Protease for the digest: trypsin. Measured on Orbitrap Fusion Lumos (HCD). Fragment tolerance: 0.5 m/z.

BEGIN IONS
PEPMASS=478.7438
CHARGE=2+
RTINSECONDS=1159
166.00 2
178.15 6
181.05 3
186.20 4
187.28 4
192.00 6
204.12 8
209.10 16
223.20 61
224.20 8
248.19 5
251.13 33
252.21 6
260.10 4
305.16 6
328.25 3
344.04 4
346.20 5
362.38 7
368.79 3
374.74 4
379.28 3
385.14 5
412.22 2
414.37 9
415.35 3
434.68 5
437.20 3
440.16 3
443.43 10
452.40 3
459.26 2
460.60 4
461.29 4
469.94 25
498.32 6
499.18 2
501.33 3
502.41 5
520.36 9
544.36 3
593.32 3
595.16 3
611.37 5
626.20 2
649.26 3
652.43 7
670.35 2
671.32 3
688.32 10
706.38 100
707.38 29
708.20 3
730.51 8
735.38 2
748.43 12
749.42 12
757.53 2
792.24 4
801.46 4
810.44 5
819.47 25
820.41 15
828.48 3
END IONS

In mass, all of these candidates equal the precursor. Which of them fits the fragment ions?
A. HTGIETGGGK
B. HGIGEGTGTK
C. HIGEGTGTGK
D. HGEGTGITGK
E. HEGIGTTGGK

The peptide is HIGEGTGTGK (C).

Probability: 0.99
Fragment annotation:
186.20: y2-H2O+
204.12: y2+
223.20: a2+
251.13: b2+
305.16: y3+
362.38: y4+
437.20: b4+
469.94: prec-H2O++
520.36: y6+
652.43: b7+
688.32: y8-H2O+
706.38: y8+
707.38: y8+ isotope
735.38: b8-H2O+
801.46: y9-H2O+
810.44: b9+
819.47: y9+
820.41: y9+ isotope